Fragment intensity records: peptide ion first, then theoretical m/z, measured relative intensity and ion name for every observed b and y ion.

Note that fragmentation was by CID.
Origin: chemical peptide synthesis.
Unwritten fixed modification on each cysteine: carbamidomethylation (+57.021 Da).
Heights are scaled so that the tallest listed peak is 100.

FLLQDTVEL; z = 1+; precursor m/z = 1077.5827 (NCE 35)
pic 360.213 / 3 "y3"
pic 374.244 / 3 "b3"
pic 461.261 / 4 "y4"
pic 502.302 / 8 "b4"
pic 576.288 / 15 "y5"
pic 617.329 / 23 "b5"
pic 704.346 / 16 "y6"
pic 718.377 / 20 "b6"
pic 817.430 / 85 "y7"
pic 817.445 / 85 "b7"
pic 930.514 / 3 "y8"
pic 946.488 / 100 "b8"

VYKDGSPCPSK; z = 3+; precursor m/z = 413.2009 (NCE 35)
pic 147.113 / 2 "y1"
pic 166.102 / 1 "y3^2+"
pic 196.121 / 1 "b3^2+"
pic 234.145 / 1 "y2"
pic 246.118 / 1 "y4^2+"
pic 253.634 / 1 "b4^2+"
pic 263.139 / 11 "b2"
pic 282.145 / 1 "b5^2+"
pic 294.644 / 100 "y5^2+"
pic 325.661 / 17 "b6^2+"
pic 331.198 / 34 "y3"
pic 338.160 / 4 "y6^2+"
pic 366.671 / 1 "y7^2+"
pic 374.187 / 5 "b7^2+"
pic 391.234 / 2 "b3"
pic 424.184 / 1 "y8^2+"
pic 454.203 / 10 "b8^2+"
pic 488.232 / 69 "y9^2+"
pic 491.228 / 9 "y4"
pic 502.729 / 1 "b9^2+"
pic 506.261 / 25 "b4"
pic 546.245 / 3 "b10^2+"
pic 563.282 / 2 "b5"
pic 569.763 / 74 "y10^2+"
pic 588.281 / 39 "y5"
pic 650.314 / 25 "b6"
pic 675.313 / 1 "y6"
pic 732.334 / 1 "y7"
pic 747.367 / 1 "b7"
pic 847.361 / 4 "y8"
pic 907.398 / 1 "b8"

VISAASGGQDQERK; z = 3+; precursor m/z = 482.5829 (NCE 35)
pic 152.111 / 1 "y2^2+"
pic 213.160 / 42 "b2"
pic 216.632 / 1 "y3^2+"
pic 280.661 / 1 "y4^2+"
pic 300.192 / 4 "b3"
pic 303.214 / 2 "y2"
pic 338.175 / 1 "y5^2+"
pic 371.229 / 1 "b4"
pic 402.204 / 1 "y6^2+"
pic 430.715 / 1 "y7^2+"
pic 432.257 / 1 "y3"
pic 442.266 / 2 "b5"
pic 502.741 / 5 "y9^2+"
pic 529.298 / 1 "b6"
pic 560.315 / 1 "y4"
pic 573.779 / 10 "y11^2+"
pic 586.320 / 1 "b7"
pic 617.295 / 100 "y12^2+"
pic 643.341 / 1 "b8"
pic 650.318 / 1 "b13^2+"
pic 673.837 / 10 "y13^2+"
pic 675.342 / 1 "y5"
pic 771.400 / 1 "b9"
pic 803.401 / 1 "y6"
pic 860.422 / 1 "y7"
pic 886.427 / 1 "b10"
pic 917.444 / 1 "y8"
pic 1004.476 / 1 "y9"
pic 1014.485 / 1 "b11"
pic 1143.528 / 1 "b12"
pic 1146.550 / 1 "y11"